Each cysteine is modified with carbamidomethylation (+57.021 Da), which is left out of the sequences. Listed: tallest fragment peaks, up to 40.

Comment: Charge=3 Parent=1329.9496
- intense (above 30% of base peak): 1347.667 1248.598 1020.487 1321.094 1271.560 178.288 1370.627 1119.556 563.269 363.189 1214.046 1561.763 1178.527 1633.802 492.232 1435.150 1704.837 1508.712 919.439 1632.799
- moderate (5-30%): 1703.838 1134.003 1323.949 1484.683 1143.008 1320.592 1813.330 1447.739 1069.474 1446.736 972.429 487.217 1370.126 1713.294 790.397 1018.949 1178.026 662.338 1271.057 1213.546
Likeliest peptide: ASEQAVEEQPQAHTEAEAETFAADVVEVTEQVAESEK as its M+1 isotope
Assignment confidence: more likely than not
Other contenders: ASEQAVEEQPQ(+0.98)AHTEAEAETFAADVVEVTEQVAESEK, less likely
Peaks accounted for (first sequence):
mz,ion
363.189,y3
492.232,y4
563.269,y5
662.338,y6
790.397,y7
919.439,y8
1020.487,y9
1119.556,y10
1248.598,y11
1347.667,y12
1446.736,y13
1561.763,y14
1632.799,y15
1703.838,y16
487.217,b5
972.429,b9
1069.474,b10
1178.026,b22++
1213.546,b23++
1271.057,b24++
1320.592,b25++
1370.126,b26++
1134.003,b21-NH3++
1323.949,prec-NH3+++
1178.527,b22++ isotope
1214.046,b23++ isotope
1271.560,b24++ isotope
1321.094,b25++ isotope
1370.627,b26++ isotope
1447.739,y13 isotope
1633.802,y15 isotope
1704.837,y16 isotope

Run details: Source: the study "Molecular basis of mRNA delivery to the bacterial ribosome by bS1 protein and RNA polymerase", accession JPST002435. The sample is from Escherichia coli. Experimental condition: fraction: peptide SEC fraction 5. Proteolysis was carried out with trypsin. Run on Orbitrap Fusion Lumos, fragmented with HCD.